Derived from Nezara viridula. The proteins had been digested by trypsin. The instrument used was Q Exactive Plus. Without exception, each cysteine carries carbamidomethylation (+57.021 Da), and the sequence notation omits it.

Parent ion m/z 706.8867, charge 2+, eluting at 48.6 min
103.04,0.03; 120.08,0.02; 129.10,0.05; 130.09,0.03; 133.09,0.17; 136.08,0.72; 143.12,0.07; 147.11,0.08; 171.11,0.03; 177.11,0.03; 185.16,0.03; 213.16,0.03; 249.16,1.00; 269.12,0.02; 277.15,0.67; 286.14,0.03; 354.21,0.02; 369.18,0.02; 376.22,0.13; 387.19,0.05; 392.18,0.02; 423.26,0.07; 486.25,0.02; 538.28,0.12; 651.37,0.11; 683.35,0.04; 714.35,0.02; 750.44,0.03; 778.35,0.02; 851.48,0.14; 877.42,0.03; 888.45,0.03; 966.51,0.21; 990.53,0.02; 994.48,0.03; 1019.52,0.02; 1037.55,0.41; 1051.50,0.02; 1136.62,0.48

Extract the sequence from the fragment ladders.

Precursor at m/z 706.8867 and 2+, hence neutral mass 1411.759 Da.

y ladder, read from the C-terminal end, beginning with water plus a proton (19.018):
y1 147.11: +128.09 = K
y3 423.26: +276.15 = possibly L/I + Y
y4 538.28: +115.02 = D
y5 651.37: +113.09 = L/I
y6 750.44: +99.07 = V
y7 851.48: +101.04 = T
y8 966.51: +115.03 = D
y9 1037.55: +71.04 = A
y10 1136.62: +99.07 = V
Beyond the last y ion, up to the whole peptide (MH+): 276.15 = possibly L/I + Y

Here is the b series, read from the N-terminus and starting from a proton (1.007):
b2 277.15: +276.14 = possibly L/I + Y
b3 376.22: +99.07 = V

Partial sequence: [gap 276.14]VADTVLD[gap 276.15]K. L = Leu or Ile.

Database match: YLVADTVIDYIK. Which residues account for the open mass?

The gap of 276.14 is YL, calculated 276.147.
The gap of 276.15 is YI, calculated 276.147.
Its calculated mass is 1411.760 Da, and the precursor gives 1411.759.

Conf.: very high
Peaks accounted for: 129.10 y1-H2O | 130.09 y1-NH3 | 136.08 Y immonium | 143.12 internal VA-CO | 147.11 y1 | 171.11 internal VA | 185.16 internal LV-CO | 213.16 internal LV | 249.16 a2 | 277.15 b2 | 286.14 internal VAD | 376.22 b3 | 387.19 internal VADT | 392.18 internal IDY | 423.26 y3 | 538.28 y4 | 651.37 y5 | 750.44 y6 | 851.48 y7 | 966.51 y8 | 1037.55 y9 | 1136.62 y10